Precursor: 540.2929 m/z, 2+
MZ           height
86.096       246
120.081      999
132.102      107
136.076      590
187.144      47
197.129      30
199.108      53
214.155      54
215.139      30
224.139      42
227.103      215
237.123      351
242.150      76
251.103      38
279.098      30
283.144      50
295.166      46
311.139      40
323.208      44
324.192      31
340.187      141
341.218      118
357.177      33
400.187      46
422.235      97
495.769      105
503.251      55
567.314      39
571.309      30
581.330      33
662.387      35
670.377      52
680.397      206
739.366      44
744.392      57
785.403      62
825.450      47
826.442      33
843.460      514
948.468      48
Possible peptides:
1. QLVPEIYFA: secure, 99%
Molecular formula: C53H78N10O14 | Monoisotopic mass: 1078.5699 Da | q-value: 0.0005 | Protein match: E3 ubiquitin-protein ligase UBR1 (UBR1, Q8IWV7) | Taxon: Homo sapiens | Observed mass: 1078.571 Da
Ion assignments: L/I immonium 86.096, F immonium 120.081, Y immonium 136.076, internal-VP 197.129, internal-PE-CO 199.108, a2 214.155, b2-H2O 224.139, internal-PE 227.103, y2 237.123, b2 242.150, internal-YF-CO 283.144, internal-YF 311.139, b3-H2O 323.208, b3-NH3 324.192, internal-PEI 340.187, b3 341.218, y3 400.187, internal-PEIY 503.251, b5 567.314, b6-H2O 662.387, b6 680.397, y6 739.366, b7-H2O 825.450, b7-NH3 826.442, b7 843.460
Further peaks fit a co-eluting peptide: TLNELVDYI (2+, m/z 540.29): y1 132.102, b2 215.139, y2 295.166, b5 571.309, b6 670.377, b7 785.403, b8 948.468

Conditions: Taxonomy: Homo sapiens. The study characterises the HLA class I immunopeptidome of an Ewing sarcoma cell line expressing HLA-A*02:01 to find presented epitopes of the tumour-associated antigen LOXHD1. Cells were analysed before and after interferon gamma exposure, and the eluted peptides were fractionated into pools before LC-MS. Conditions of this sample: run type: fraction series; strain: SK-N-MC expressing HLA-A*02:01; material: cells; health: Ewing sarcoma; treatment: interferon gamma; dose: 100 IU/mL; time: 24 h; extract: HLA class I peptides (bb7.2 immunoprecipitation); fraction: 2. Enzyme: none (no digestion step). Setup: Orbitrap Fusion, HCD.